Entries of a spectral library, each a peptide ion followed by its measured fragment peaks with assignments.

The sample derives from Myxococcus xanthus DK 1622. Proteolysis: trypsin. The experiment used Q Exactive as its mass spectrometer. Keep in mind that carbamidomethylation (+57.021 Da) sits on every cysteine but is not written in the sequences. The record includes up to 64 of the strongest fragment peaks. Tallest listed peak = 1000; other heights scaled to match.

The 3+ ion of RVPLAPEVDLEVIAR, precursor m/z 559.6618
120.081:322 <b2-NH3++>
129.102:556
132.081:118
136.076:280
141.102:64
143.117:106
147.113:108
157.134:125
158.092:103 <y1-NH3>
159.092:313
159.113:145
169.097:122
170.061:206
171.113:147
175.119:544 <y1>
185.129:68
185.165:123
197.128:159
199.108:229
201.086:149
201.123:255
207.113:69
213.160:63
215.102:64
215.138:377
222.656:138
225.123:71
227.103:416
229.119:168
243.135:120
246.157:145 <y2>
255.149:168
256.177:105 <b2>
272.124:61
272.177:207
314.170:136
359.241:242 <y3>
377.194:62
416.251:339
441.198:199 <int(PEVD)>
458.308:406 <y4>
466.315:191 <b4>
490.277:63
509.357:320 <a5>
537.351:1000 <b5>
587.352:545 <y5>
600.372:149
604.369:115
689.872:62
700.435:282 <y6>
711.407:65 <y13++>
717.353:59
718.390:207
719.390:256
763.446:510 <b7>
799.463:68
815.459:470 <y7>
820.430:62
875.487:237
914.502:650
915.517:148
935.512:58
977.539:286 <b9>
1043.569:138 <y9>
Estimated confidence: 99%

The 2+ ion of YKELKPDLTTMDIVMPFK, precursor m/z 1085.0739
175.119:94
201.122:27
215.139:41 <int(LT)>
217.133:81 <int(PF-CO)>
228.134:45
240.134:30
242.186:109 <int(LK)>
245.129:117 <int(PF)>
275.138:27 <b2-NH3>
286.140:100
292.166:219 <b2>
294.181:101 <y2>
353.219:39 <int(KEL-H2O)>
371.229:110 <int(KEL)>
391.234:609 <y3>
399.223:330
403.198:45 <b3-H2O>
421.209:387 <b3>
506.299:46 <a4>
522.275:216 <y4>
534.291:272 <b4>
621.349:36 <y5>
662.387:284 <b5>
718.360:43 <b12++>
718.865:100
734.425:82 <y6>
774.336:45
818.931:33
850.461:29
874.464:28 <b7>
876.478:28
887.423:27
969.491:28
986.487:78
987.503:92
1004.031:78
1076.561:96 <precursor-NH3++>
1077.544:36
1095.482:33
1117.532:42
1118.532:83
1183.595:39
1200.709:34
1210.526:33
1246.622:36
1295.680:39 <y11>
1296.676:42 <y11 iso1>
1436.731:97
1469.685:73
1490.710:112 <y13-NH3>
1507.752:402 <y13>
1508.755:1000
1540.737:30
1549.794:31
1635.814:28
1636.857:148
1637.834:40
1648.872:105
1686.843:39
1749.925:30
1778.891:44 <b15>
1779.920:270
1780.901:132
1820.933:30
Estimated confidence: 99%